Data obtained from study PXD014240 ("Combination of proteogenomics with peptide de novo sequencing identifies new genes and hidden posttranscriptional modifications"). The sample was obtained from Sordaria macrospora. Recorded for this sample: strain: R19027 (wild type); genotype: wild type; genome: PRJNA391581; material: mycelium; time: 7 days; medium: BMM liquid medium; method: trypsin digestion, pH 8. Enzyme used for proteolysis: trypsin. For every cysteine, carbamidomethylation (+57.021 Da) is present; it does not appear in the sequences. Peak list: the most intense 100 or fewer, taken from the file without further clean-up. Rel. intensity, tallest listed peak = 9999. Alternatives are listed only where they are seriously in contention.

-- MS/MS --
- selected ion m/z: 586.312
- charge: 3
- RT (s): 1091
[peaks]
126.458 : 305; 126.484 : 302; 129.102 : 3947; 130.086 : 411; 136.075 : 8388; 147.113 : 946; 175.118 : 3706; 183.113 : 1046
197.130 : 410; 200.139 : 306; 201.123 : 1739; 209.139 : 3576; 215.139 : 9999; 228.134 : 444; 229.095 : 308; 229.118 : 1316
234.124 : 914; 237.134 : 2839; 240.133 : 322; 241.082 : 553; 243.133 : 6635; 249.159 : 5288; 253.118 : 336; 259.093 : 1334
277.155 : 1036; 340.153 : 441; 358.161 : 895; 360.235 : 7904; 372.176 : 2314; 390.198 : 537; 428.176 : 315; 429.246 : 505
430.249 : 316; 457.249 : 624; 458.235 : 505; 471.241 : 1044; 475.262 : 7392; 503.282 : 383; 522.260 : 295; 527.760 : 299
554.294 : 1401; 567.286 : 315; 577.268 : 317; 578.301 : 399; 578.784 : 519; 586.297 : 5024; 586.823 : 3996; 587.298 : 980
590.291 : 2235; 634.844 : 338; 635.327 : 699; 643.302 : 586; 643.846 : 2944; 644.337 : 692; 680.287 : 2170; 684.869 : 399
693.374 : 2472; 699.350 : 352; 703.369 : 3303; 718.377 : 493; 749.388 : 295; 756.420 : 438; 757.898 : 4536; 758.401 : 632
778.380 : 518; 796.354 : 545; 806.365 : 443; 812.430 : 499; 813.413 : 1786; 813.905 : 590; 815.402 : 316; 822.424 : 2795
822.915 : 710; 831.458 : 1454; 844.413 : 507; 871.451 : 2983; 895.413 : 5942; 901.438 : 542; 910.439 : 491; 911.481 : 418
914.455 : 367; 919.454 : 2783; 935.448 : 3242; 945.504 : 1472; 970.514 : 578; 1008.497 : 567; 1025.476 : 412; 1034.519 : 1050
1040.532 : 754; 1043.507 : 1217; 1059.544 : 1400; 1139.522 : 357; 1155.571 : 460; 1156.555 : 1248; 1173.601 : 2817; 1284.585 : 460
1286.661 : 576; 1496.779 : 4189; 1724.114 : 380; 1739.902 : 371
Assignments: 215.139 is a_2; 360.235 is y_3; 475.262 is y_4; 243.133 is b_2; 757.898 is y_13++; 1496.779 is y_13-H2O; 175.118 is y_1; 703.369 is y_6; 643.846 is y_11++; 1173.601 is y_10; 822.424 is y_14++; 693.374 is y_12++; 372.176 is b_3; 590.291 is y_5; 813.413 is y_14-H2O++; 201.123 is int EV-CO; 945.504 is y_8; 831.458 is y_7; 1059.544 is y_9; 259.093 is int EE; 229.118 is int EV; 1156.555 is y_10-NH3; 471.241 is b_4; 358.161 is int EEV; 635.327 is y_11-NH3++; 758.401 is y_13++ M+1; 457.249 is y_4-H2O; 1286.661 is y_11; 241.082 is int EE-H2O; 578.784 is y_10-NH3++; 458.235 is y_4-NH3; 812.430 is b_7; 1155.571 is y_10-H2O; 228.134 is int LN; 578.301 is y_10-H2O++; 684.869 is y_12-NH3++; 699.350 is b_12++; 634.844 is y_11-H2O++; 229.095 is int NN; 200.139 is int LN-CO; 749.388 is y_13-NH3++
ID: IEEVLNNNKLDN[+0.9840]GKR
Estimated confidence: 0.99
Modifications: deamidation on N12
Formula: C73H125N23O27
Bond coverage: 13 of 14
Protein: HPt domain-containing protein (SMACR_06235, A0A8S8ZMH7)
Precursor neutral mass: 1755.914 Da
Residues the ladder does not order: G13-K14